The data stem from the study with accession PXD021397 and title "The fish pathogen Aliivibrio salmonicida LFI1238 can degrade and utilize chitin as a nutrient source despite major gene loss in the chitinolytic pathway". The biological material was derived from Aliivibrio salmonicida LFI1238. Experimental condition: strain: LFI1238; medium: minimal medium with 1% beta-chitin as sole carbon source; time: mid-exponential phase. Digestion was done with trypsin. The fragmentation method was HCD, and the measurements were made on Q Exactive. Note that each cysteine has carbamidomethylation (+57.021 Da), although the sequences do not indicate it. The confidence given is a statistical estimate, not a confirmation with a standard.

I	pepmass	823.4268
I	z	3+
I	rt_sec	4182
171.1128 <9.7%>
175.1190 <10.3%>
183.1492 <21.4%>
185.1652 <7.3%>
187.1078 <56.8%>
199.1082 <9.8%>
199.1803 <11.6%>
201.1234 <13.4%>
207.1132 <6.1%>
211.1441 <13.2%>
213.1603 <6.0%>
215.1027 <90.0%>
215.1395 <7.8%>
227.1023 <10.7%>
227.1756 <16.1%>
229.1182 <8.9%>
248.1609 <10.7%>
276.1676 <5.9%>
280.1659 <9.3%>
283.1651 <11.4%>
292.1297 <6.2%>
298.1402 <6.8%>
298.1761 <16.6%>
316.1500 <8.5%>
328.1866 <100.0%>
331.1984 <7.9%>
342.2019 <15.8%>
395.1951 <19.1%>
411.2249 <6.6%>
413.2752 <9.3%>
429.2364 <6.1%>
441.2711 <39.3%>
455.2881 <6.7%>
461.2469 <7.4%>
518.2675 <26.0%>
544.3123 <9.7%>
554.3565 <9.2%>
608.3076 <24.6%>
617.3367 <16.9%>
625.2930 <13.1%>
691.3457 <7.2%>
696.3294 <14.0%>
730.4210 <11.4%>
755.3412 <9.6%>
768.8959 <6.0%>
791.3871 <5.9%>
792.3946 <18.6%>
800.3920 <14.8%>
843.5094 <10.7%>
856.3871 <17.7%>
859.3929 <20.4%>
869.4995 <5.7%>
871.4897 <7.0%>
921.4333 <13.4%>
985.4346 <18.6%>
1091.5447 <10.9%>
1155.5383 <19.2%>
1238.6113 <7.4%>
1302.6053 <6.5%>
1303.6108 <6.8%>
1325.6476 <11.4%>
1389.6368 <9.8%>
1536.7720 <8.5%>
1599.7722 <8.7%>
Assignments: 171.11 -> internal-GI; 183.15 -> internal-PL-CO; 185.17 -> internal-VL-CO; 187.11 -> a2; 199.11 -> internal-TP; 199.18 -> internal-LL-CO; 201.12 -> internal-VT; 211.14 -> internal-PL; 213.16 -> internal-VL; 215.10 -> b2; 227.18 -> internal-LL; 229.12 -> internal-LD; 248.16 -> y2; 280.17 -> internal-VTP-H2O; 292.13 -> internal-SFG; 298.14 -> internal-DVT-H2O; 298.18 -> internal-VTP; 316.15 -> internal-DVT; 328.19 -> b3; 331.20 -> y3-CH4SO; 342.20 -> internal-LLD; 395.20 -> y3; 413.28 -> a4; 429.24 -> internal-LDVT; 441.27 -> b4; 455.29 -> internal-LLLD; 544.31 -> y6-CH4SO; 554.36 -> b5; 608.31 -> y6; 691.35 -> y7-CH4SO; 755.34 -> y7; 791.39 -> y15-H2O++; 792.39 -> y8-CH4SO; 800.39 -> y15++; 856.39 -> y8; 869.50 -> b8; 921.43 -> y9-CH4SO; 985.43 -> y9; 1091.54 -> y11-CH4SO; 1155.54 -> y11; 1238.61 -> y12-CH4SO; 1302.61 -> y12; 1303.61 -> y12 13C; 1325.65 -> y13-CH4SO; 1389.64 -> y13; 1599.77 -> y15
Proposed peptide: DVLLLDVTPLSFGIETM[+15.9949]GGVM[+15.9949]TK
Est. probability: 99%
Molecular formula: C109H182N24O36S2; Calculated mass: 2467.2590 Da; Precursor mass error: -0.2 ppm; Share of listed intensity explained: 79%; Bond coverage: 14 of 22; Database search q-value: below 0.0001; Order not shown by the fragments: D1-V2, D6-T8, P9-L10, G13-I14, G18-V20, T22-K23